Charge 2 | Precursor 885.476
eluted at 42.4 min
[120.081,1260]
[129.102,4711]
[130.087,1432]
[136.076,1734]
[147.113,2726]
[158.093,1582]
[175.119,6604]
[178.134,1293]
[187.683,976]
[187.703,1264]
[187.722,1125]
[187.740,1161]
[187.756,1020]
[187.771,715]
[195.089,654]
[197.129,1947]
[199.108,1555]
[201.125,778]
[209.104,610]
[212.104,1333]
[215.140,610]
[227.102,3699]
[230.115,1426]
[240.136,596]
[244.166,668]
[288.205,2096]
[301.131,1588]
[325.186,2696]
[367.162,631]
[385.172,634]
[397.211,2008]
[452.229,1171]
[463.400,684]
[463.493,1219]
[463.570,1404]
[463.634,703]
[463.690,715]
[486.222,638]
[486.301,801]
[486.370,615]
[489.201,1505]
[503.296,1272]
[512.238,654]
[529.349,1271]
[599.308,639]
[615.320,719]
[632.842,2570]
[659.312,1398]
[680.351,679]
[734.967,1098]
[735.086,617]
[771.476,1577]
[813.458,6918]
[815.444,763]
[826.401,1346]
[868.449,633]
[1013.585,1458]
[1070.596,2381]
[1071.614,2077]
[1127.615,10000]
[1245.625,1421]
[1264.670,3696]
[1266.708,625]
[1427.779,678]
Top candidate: LTQYHGGSLPNVSQLR 99%
Mods: none | Formula: C77H124N24O24 | Calculated mass: 1768.9220 Da | Share of listed intensity explained: 49% | Cleavages seen: 9 of 15 | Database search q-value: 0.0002 | From protein: CREB-regulated transcription coactivator 3 (CRTC3, Q6UUV7) | Taxon: Homo sapiens | Measured neutral mass: 1768.937 Da | Residues whose order the peaks leave open: L1-T2, Q3-Y4, S8-L9, P10-V12, S13-Q14
Peak annotations: 1127.615 -> y11, 813.458 -> y7, 175.119 -> y1, 1264.670 -> y12, 325.186 -> b3-H2O, 632.842 -> y12^2, 1070.596 -> y10, 288.205 -> y2, 197.129 -> b2-H2O, 136.076 -> immonium Y, 301.131 -> int(YH), 158.093 -> y1-NH3, 1013.585 -> y9, 230.115 -> int(TQ), 212.104 -> int(PN), 503.296 -> y4, 201.125 -> int(SL), 195.089 -> int(HG), 215.140 -> b2

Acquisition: The analysed material came from Homo sapiens. Conditions of this sample: strain: HEK293T; material: cells; genotype: overexpression of SFB-tagged ASF1B; treatment: bait: SFB-ASF1B; extract: tandem affinity purification. Digested with trypsin. The instrument was Q Exactive HF, and the fragmentation method was HCD.